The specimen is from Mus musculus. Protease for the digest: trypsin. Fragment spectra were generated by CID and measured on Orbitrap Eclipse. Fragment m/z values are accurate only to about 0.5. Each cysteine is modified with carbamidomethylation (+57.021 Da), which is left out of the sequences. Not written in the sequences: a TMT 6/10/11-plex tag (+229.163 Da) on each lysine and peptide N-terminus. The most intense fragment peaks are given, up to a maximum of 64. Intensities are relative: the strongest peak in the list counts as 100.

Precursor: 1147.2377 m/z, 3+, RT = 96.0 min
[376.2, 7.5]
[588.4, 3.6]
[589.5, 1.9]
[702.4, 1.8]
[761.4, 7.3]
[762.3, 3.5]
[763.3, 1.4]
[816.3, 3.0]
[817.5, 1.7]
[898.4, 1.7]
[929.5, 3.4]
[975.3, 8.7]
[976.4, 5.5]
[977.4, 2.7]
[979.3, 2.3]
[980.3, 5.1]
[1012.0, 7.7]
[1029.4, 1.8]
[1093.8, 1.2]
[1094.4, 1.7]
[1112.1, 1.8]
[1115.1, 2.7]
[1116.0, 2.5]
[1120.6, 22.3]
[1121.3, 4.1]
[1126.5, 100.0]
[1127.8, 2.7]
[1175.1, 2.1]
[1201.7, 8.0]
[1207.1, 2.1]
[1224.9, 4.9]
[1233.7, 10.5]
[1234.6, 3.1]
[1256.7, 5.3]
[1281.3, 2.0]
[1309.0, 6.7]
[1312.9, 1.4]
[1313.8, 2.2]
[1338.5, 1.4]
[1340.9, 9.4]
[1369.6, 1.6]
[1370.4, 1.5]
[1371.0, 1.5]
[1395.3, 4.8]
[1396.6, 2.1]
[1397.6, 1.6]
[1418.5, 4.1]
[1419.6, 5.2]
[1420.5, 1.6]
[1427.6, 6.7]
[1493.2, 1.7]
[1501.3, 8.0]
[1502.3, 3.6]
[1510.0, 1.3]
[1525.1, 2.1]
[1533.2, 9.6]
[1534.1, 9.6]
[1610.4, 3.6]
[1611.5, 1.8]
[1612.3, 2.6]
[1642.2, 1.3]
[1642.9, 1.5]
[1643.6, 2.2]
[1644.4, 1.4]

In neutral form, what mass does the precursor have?
Computed: 3438.691 Da. Method: (m/z − 1.00728) × 3.

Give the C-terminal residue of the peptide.
K (lysine).

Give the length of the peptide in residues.
27 amino acid residues.

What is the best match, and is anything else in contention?
#1 MNNGDVDLTNDRYSM[Oxidation]VGGNLVINNPDK - near certain, 98%

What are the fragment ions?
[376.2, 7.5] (y1)
[588.4, 3.6] (y3)
[589.5, 1.9] (unknown)
[702.4, 1.8] (unknown)
[761.4, 7.3] (b5)
[762.3, 3.5] (b5 isotope)
[763.3, 1.4] (unknown)
[816.3, 3.0] (y5)
[817.5, 1.7] (unknown)
[898.4, 1.7] (unknown)
[929.5, 3.4] (y6)
[975.3, 8.7] (b7)
[976.4, 5.5] (b7 isotope)
[977.4, 2.7] (unknown)
[979.3, 2.3] (unknown)
[980.3, 5.1] (unknown)
[1012.0, 7.7] (unknown)
[1029.4, 1.8] (unknown)
[1093.8, 1.2] (unknown)
[1094.4, 1.7] (unknown)
[1112.1, 1.8] (unknown)
[1115.1, 2.7] (unknown)
[1116.0, 2.5] (unknown)
[1120.6, 22.3] (unknown)
[1121.3, 4.1] (unknown)
[1126.5, 100.0] (y18 2+)
[1127.8, 2.7] (unknown)
[1175.1, 2.1] (unknown)
[1201.7, 8.0] (unknown)
[1207.1, 2.1] (unknown)
[1224.9, 4.9] (unknown)
[1233.7, 10.5] (unknown)
[1234.6, 3.1] (unknown)
[1256.7, 5.3] (unknown)
[1281.3, 2.0] (unknown)
[1309.0, 6.7] (unknown)
[1312.9, 1.4] (unknown)
[1313.8, 2.2] (unknown)
[1338.5, 1.4] (unknown)
[1340.9, 9.4] (unknown)
[1369.6, 1.6] (unknown)
[1370.4, 1.5] (unknown)
[1371.0, 1.5] (unknown)
[1395.3, 4.8] (unknown)
[1396.6, 2.1] (unknown)
[1397.6, 1.6] (unknown)
[1418.5, 4.1] (b11)
[1419.6, 5.2] (unknown)
[1420.5, 1.6] (unknown)
[1427.6, 6.7] (unknown)
[1493.2, 1.7] (unknown)
[1501.3, 8.0] (unknown)
[1502.3, 3.6] (unknown)
[1510.0, 1.3] (unknown)
[1525.1, 2.1] (unknown)
[1533.2, 9.6] (unknown)
[1534.1, 9.6] (unknown)
[1610.4, 3.6] (unknown)
[1611.5, 1.8] (unknown)
[1612.3, 2.6] (unknown)
[1642.2, 1.3] (unknown)
[1642.9, 1.5] (unknown)
[1643.6, 2.2] (unknown)
[1644.4, 1.4] (unknown)

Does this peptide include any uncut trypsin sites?
The enzyme failed to cut after R12, giving a count of 1.

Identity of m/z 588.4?
The peak at m/z 588.4 is the ion y3, which here means the last 3 residues (PDK), charge 1+.